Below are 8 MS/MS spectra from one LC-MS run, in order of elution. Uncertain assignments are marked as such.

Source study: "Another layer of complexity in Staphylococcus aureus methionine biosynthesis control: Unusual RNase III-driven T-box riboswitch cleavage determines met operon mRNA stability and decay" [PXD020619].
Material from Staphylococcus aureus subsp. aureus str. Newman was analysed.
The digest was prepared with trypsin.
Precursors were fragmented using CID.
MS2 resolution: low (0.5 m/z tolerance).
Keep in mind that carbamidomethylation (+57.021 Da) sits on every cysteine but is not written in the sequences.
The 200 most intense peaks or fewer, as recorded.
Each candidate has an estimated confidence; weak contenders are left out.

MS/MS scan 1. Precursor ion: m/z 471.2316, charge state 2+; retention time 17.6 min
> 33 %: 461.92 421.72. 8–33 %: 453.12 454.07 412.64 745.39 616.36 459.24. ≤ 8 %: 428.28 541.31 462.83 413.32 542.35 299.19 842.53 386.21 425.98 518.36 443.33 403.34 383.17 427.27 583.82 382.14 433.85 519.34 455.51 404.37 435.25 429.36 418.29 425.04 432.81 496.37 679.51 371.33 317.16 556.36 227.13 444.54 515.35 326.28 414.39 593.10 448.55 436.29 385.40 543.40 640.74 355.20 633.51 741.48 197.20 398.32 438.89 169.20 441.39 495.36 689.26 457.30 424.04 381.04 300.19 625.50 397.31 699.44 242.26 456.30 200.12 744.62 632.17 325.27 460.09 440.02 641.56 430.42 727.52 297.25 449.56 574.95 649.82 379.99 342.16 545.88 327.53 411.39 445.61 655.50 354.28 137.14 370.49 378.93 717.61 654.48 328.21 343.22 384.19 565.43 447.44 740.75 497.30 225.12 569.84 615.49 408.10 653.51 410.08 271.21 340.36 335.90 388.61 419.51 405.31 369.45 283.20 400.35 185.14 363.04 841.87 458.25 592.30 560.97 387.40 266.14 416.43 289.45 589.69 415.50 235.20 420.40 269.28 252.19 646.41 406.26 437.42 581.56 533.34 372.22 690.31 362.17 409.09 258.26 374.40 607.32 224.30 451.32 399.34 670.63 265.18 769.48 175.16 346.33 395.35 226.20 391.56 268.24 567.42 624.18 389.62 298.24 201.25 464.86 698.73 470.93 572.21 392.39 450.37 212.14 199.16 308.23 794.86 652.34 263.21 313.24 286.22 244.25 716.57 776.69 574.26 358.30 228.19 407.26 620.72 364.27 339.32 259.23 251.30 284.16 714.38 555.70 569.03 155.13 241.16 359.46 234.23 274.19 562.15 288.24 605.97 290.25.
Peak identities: y3 (299.19), y4 (386.21), y5 (515.35), y6 (616.36), y7 (745.39), y8 (842.53), y8++ (421.72), b3 (326.28), b4 (427.27), b5 (556.36), y8-H2O++ (412.64), precursor-H2O++ (461.92), y4 isotope (387.40)
Possible identities: {"VPETESGGR(+10.01)": "99%"}
Precursor error: -0.3 ppm; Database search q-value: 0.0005; Species: Staphylococcus aureus

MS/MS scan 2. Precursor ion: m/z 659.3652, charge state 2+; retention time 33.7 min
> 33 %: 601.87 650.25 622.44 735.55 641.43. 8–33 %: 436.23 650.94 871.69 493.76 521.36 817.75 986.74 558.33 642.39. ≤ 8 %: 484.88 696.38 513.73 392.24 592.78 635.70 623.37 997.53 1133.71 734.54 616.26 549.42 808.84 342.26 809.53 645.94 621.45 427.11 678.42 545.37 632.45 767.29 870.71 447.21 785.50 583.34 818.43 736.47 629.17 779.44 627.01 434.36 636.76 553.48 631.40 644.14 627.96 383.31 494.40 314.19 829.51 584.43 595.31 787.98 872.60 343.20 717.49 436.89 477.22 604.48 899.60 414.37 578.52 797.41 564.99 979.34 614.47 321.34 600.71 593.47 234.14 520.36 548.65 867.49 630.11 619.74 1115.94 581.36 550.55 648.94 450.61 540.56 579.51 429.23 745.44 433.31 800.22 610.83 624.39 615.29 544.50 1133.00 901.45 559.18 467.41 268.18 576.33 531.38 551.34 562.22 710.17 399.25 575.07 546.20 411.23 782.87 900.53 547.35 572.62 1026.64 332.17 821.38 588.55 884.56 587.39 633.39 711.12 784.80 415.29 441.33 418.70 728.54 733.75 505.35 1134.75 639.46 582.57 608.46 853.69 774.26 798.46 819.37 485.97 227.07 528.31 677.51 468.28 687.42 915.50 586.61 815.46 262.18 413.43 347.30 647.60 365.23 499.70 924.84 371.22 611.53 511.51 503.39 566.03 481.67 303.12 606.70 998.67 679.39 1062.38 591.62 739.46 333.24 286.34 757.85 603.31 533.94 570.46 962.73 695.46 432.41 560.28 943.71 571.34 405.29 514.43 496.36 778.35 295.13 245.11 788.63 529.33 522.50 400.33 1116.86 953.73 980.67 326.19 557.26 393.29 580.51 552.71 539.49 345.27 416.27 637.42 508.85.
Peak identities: y2 (321.34), y3 (434.36), y4 (521.36), y5 (622.44), y6 (735.55), y7 (871.69), y7++ (436.23), y8 (986.74), y8++ (493.76), y10++ (601.87), b3 (332.17), b4 (447.21), b5 (583.34), b6 (696.38), b7 (797.41), b8 (884.56), b9 (997.53), b10 (1133.71), y5-H2O (604.48), y6-H2O (717.49), b3-H2O (314.19), b4-H2O (429.23), b6-H2O (678.42), b7-H2O (779.44), y9++ or b10-H2O++ (558.33), precursor-H2O++ (650.25), y4 isotope (522.50), y5 isotope (623.37), y6 isotope (736.47), b7 isotope (798.46), y7 isotope (872.60), b9 isotope (998.67), b10 isotope (1134.75)
Possible identities: {"DSEDK(+8.01)LTSIK(+8.01)R(+10.01)": "99%"}
Precursor error: +0.9 ppm; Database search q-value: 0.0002; Species: Staphylococcus aureus

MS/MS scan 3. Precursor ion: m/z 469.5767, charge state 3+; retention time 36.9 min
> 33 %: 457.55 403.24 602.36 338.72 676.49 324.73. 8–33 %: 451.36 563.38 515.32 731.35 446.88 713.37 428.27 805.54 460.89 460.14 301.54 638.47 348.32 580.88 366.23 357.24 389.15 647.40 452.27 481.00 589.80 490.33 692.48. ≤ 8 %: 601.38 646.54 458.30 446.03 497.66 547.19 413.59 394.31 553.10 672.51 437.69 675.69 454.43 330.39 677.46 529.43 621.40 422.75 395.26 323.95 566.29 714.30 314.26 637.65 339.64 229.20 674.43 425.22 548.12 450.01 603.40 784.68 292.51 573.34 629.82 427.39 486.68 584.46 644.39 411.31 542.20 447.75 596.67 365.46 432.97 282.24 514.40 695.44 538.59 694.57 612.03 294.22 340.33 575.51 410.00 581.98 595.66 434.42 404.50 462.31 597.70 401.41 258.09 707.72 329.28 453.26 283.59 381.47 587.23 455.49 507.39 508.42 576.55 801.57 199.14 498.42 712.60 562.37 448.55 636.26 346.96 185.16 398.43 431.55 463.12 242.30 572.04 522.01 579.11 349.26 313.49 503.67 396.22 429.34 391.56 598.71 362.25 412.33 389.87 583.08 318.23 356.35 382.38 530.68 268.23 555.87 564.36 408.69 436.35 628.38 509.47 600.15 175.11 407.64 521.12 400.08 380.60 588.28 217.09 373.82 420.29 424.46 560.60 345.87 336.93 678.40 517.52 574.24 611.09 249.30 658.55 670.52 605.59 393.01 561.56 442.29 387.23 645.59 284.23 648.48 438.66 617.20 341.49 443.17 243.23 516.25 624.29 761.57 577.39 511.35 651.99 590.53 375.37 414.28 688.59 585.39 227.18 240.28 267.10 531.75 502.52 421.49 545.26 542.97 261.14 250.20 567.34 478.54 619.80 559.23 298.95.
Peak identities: y1 (185.16), y2 (314.26), y3 (428.27), y4 (515.32), y5 (602.36), y6 (731.35), y6++ (366.23), y10++ (589.80), y11++ (647.40), b2 (229.20), b5 (563.38), b6 (676.49), b6++ (338.72), b7 (805.54), b7++ (403.24), b8++ (446.88), b9++ (490.33), y6-H2O (713.37), y6-H2O++ (357.24), y10-H2O++ (580.88), y11-H2O++ (638.47), y3 isotope (429.34), y4 isotope (516.25), b5 isotope (564.36), y5 isotope (603.40), b6 isotope (677.46), y6-H2O isotope (714.30)
Possible identities: {"LDR(+10.01)PAIESSNER(+10.01)": "99%"}
Precursor error: +1.3 ppm; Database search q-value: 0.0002; Species: Staphylococcus aureus

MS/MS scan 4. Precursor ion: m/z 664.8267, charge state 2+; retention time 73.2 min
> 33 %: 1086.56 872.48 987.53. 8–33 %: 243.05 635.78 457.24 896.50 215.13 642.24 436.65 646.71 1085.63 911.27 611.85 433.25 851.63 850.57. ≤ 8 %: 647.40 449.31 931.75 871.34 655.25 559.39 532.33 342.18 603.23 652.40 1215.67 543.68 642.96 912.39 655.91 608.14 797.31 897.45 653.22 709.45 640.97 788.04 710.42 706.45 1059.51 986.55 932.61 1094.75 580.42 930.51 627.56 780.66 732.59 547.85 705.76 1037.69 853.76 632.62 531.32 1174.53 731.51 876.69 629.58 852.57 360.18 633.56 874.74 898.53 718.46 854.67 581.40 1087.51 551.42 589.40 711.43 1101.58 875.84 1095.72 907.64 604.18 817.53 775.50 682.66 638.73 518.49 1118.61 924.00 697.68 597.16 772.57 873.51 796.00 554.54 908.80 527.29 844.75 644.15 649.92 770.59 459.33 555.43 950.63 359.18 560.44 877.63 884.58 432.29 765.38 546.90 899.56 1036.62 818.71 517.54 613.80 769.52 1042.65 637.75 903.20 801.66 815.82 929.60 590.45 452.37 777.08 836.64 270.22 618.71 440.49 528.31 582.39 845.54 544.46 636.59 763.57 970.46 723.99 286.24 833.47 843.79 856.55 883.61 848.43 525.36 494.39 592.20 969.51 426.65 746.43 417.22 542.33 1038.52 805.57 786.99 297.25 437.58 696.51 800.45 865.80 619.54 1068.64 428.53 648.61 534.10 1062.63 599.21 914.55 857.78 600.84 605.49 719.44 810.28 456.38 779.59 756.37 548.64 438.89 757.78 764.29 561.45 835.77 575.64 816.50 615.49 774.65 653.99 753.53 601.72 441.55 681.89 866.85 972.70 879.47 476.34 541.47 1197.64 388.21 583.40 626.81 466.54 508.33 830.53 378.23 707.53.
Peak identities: y3 (433.25), y4 (532.33), y5 (647.40), y6 (775.50), y7 (872.48), y7++ (436.65), y8 (987.53), y9 (1086.56), y10 (1215.67), b2 (243.05), b3 (342.18), b4 (457.24), b7 (797.31), b8 (896.50), b9 (1059.51), b10 (1174.53), a2 (215.13), y7 isotope (873.51), b8 isotope (897.45), y9 isotope (1087.51)
Possible identities: {"IEVDPQDVYDK(+8.01)": "99%"}
Precursor error: +0.1 ppm; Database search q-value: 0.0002; Species: Staphylococcus aureus

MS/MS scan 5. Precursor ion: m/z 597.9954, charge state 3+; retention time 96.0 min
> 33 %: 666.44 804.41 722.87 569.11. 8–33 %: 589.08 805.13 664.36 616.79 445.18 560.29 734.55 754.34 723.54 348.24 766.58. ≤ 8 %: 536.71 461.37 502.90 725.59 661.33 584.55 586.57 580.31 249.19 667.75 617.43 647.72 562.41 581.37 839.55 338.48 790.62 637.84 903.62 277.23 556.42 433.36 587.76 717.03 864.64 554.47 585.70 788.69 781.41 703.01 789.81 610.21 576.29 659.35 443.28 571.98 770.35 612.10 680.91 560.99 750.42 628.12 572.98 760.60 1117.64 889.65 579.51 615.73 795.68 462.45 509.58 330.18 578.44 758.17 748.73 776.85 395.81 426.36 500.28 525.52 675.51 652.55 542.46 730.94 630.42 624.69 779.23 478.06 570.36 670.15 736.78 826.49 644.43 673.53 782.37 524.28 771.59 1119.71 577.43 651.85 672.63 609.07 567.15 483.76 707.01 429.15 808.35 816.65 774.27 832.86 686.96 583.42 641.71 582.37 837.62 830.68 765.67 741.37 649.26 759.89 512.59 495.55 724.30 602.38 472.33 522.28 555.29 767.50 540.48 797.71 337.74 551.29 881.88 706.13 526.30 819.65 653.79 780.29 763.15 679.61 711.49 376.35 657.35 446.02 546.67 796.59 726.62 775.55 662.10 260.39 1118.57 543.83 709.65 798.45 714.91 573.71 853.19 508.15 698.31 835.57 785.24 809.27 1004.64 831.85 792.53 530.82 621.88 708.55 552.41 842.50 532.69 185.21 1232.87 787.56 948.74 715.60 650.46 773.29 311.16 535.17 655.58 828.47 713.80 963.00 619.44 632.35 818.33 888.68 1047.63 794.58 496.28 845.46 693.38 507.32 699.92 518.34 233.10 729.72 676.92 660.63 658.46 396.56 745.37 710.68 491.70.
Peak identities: y4 (426.36), y5 (562.41), y6 (675.51), y7 (790.62), y8 (889.65), y10 (1119.71), y11++ (616.79), y12++ (666.44), y13++ (722.87), y14++ (804.41), y15+++ (569.11), b3 (348.24), b4 (461.37), b6 (673.53), b8 (903.62), b10 (1117.64), b5 or y10++ (560.29), b4 isotope (462.45), b10 isotope (1118.57)
Possible identities: {"SPYIVLDDVDIK(+8.01)EAAK(+8.01)": "99%"}
Precursor error: +0.4 ppm; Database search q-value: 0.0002; Species: Staphylococcus aureus

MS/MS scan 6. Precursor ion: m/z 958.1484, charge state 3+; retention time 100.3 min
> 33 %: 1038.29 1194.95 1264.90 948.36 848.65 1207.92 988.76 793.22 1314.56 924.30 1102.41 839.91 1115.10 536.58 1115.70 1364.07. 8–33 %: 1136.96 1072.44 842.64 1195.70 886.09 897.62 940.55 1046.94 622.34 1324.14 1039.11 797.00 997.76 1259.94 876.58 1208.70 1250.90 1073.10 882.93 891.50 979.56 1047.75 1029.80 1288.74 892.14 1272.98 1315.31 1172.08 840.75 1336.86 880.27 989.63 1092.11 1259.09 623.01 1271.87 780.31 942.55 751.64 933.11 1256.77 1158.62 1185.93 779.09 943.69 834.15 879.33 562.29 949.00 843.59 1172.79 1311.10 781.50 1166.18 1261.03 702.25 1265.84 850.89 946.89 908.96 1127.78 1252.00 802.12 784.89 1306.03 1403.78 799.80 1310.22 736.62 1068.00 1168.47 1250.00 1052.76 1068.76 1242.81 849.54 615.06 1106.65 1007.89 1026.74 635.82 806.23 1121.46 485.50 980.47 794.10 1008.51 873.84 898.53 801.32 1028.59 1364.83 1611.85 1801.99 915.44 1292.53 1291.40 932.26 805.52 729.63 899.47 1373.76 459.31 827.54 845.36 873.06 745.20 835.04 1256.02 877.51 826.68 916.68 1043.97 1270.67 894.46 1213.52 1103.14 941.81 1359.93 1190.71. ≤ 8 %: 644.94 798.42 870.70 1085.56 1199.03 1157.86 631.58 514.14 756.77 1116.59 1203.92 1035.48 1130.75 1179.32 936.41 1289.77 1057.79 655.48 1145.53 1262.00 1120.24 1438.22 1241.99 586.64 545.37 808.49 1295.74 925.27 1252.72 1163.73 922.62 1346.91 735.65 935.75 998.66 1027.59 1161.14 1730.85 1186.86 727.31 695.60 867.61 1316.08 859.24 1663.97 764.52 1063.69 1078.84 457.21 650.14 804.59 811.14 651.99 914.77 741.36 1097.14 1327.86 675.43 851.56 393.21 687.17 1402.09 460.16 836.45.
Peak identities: y4 (459.31), y9 (915.44), y10++ (536.58), y14++ (736.62), y15++ (793.22), y17++ (924.30), y18++ (988.76), y19++ (1038.29), y20++ (1102.41), y21++ (1166.18), y22++ (1194.95), y23++ (1259.09), y23+++ (839.91), b7 (798.42), b11 (1288.74), b16 (1801.99), b19++ (1072.44), b20++ (1136.96), b21++ (1172.08), b22++ (1207.92), b23++ (1264.90), b24++ (1314.56), b25++ (1364.07), b17++ or y18-H2O++ (979.56), b11 isotope (1289.77)
Possible identities: {"(+26.02)-SLEEGQKVEFDIVEGDRGEQAANVVK": "75%"}

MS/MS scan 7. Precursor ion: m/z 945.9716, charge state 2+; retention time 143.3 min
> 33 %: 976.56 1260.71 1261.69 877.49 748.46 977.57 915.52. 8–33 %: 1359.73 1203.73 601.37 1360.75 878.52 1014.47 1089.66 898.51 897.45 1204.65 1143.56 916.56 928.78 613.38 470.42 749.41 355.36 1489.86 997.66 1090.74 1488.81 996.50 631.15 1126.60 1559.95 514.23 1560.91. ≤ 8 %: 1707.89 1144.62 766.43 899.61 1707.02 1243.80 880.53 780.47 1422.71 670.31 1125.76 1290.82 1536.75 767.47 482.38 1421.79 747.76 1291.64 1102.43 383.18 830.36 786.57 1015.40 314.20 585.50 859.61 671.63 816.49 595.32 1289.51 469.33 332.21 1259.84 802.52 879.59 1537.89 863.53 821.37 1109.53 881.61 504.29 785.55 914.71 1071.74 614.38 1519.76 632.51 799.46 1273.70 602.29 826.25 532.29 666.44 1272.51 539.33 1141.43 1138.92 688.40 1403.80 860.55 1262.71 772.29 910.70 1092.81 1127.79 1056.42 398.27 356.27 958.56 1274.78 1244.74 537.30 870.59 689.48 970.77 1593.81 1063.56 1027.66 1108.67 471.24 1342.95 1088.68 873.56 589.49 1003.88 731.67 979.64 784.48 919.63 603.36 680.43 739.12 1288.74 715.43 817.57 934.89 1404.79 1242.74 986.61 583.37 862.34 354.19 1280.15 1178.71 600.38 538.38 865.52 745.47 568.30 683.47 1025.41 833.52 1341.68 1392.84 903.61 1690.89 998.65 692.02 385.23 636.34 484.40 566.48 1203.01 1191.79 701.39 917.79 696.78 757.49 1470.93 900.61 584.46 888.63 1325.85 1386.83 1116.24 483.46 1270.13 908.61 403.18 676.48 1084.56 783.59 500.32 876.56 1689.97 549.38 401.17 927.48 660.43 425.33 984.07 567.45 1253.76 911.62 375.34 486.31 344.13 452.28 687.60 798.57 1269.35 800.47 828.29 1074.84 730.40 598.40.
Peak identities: y3 (355.36), y4 (470.42), y5 (601.37), y6 (748.46), y7 (877.49), y8 (976.56), y9 (1089.66), y10 (1203.73), y11 (1260.71), y11++ (631.15), y12 (1359.73), y13 (1488.81), y14 (1559.95), b3 (332.21), b5 (532.29), b7 (688.40), b8 (802.52), b9 (915.52), b10 (1014.47), b11 (1143.56), b13 (1421.79), b14 (1536.75), b15 (1593.81), y5-H2O (583.37), y8-H2O (958.56), y11-H2O (1242.74), b3-H2O (314.20), b5-H2O (514.23), b6-H2O (613.38), b7-H2O (670.31), b8-H2O (784.48), b9-H2O (897.45), b9-NH3 (898.51), b10-H2O (996.50), b10-NH3 (997.66), b11-NH3 (1126.60), b12-NH3 (1273.70), b13-H2O (1403.80), b14-NH3 (1519.76), a5 (504.29), y3 isotope (356.27), y4 isotope (471.24), y5 isotope (602.29), b6-H2O isotope (614.38), y6 isotope (749.41), y7 isotope (878.52), b9-NH3 isotope (899.61), b9 isotope (916.56), y8 isotope (977.57), b10-NH3 isotope (998.65), b10 isotope (1015.40), y9 isotope (1090.74), b11-NH3 isotope (1127.79), b11 isotope (1144.62), y10 isotope (1204.65), y11 isotope (1261.69), b12-NH3 isotope (1274.78), y12 isotope (1360.75), y13 isotope (1489.86), b14 isotope (1537.89), y14 isotope (1560.91)
Possible identities: {"MTVAEVGNIVEFMDGLR(+10.01)": "99%"}
Precursor error: +1.7 ppm; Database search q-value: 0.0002; Species: Staphylococcus aureus

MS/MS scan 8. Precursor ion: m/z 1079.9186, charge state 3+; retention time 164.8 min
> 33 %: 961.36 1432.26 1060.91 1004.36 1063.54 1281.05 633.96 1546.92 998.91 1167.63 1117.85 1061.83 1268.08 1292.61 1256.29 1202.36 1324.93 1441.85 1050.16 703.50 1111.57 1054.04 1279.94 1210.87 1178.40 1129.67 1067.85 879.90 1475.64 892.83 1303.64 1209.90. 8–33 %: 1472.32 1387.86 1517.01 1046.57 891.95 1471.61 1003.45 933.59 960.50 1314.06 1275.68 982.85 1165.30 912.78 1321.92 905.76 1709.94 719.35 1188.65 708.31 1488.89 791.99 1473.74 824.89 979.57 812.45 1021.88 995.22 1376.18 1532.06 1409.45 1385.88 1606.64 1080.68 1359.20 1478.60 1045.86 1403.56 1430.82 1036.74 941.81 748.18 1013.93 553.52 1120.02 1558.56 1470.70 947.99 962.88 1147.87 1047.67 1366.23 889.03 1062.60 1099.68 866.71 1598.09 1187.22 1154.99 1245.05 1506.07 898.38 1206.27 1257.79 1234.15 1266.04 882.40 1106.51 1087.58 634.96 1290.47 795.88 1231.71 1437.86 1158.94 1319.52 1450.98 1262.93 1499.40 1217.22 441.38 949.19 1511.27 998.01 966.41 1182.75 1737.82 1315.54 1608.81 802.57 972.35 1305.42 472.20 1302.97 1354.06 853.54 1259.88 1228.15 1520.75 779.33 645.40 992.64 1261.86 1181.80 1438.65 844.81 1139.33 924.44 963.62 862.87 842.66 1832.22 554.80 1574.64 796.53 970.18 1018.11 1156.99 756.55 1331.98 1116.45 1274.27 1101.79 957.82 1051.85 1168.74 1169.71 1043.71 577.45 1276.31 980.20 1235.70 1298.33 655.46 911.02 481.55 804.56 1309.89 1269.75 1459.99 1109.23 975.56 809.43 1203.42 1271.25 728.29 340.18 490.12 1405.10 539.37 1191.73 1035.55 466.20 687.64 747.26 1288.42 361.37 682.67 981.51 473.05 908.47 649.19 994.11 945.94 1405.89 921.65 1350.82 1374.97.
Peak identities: y7 (703.50), y8 (802.57), y11 (1117.85), y13 (1302.97), y15 (1517.01), b5 (481.55), b13 (1279.94), b21++ (1060.91), b25++ (1268.08), b27++ (1374.97)
Possible identities: {"NIPGVQVTTAQGLNVLDITNADSLVITEAAAK via the M+1 peak": "50%"}